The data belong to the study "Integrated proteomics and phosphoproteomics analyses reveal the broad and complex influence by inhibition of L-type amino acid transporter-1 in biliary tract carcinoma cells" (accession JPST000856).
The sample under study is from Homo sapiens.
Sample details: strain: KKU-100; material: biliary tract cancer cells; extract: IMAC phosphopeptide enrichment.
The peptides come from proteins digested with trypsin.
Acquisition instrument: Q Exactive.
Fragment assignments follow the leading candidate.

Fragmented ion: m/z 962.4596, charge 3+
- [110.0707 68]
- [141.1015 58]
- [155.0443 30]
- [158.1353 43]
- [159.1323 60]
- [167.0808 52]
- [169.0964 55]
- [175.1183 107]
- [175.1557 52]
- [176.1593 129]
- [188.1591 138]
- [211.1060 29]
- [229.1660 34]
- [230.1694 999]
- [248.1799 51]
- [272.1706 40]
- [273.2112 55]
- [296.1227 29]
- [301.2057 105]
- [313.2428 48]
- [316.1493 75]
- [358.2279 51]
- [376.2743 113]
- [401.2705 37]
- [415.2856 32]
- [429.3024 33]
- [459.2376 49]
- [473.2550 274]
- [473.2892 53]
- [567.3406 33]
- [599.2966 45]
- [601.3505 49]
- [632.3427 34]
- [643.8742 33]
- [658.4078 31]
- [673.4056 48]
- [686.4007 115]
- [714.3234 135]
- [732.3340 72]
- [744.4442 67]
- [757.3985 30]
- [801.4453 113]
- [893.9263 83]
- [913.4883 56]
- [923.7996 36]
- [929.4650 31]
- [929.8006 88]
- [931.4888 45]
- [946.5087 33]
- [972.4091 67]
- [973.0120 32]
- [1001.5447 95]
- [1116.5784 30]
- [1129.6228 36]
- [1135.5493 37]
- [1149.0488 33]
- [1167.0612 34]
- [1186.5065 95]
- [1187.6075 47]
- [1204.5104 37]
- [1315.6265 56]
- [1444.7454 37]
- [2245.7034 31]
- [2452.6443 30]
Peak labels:
316.1493 → y3 +PAE
673.4056 → y4 +K[+229.1629]
744.4442 → y5 +A
1001.5447 → y8 +GAE
1116.5784 → y9 +D
1187.6075 → y10 +A
801.4453 → y12++ +GK[+229.1629]
973.0120 → y15++ +EVD
301.2057 → b1 +[+229.1629]-A
358.2279 → b2 +G
473.2550 → b3 +D
599.2966 → b5-H3PO4
714.3234 → b6-H3PO4
972.4091 → b8-H3PO4
1186.5065 → b10-H3PO4
893.9263 → b14-H3PO4++
273.2112 → a1
929.8006 → precursor-H3PO4+++
601.3505 → internal DGK[+229.1629]A
230.1694 → cleaved tag
Candidate sequences:
1. [+229.1629]-AGDGS[+79.9663]DEEVDGK[+229.1629]ADGAEAK[+229.1629]PAE (0.99)
PTMs: a TMT 6/10/11-plex tag on the N-terminus, phosphorylation on S5, a TMT 6/10/11-plex tag on K12 and a TMT 6/10/11-plex tag on K19
Chemical formula: C108[13C]12H193N27[15N]3O49P
Theoretical neutral mass: 2884.3584 Da
Error: -0.5 ppm
Share of listed intensity explained: 53%
Observed mass: 2884.357 Da
Peptide ends: one end was not made by the enzyme
Residues whose order the peaks leave open: G4-E7, E8-D10, G11-K12, G15-E17, P20-E22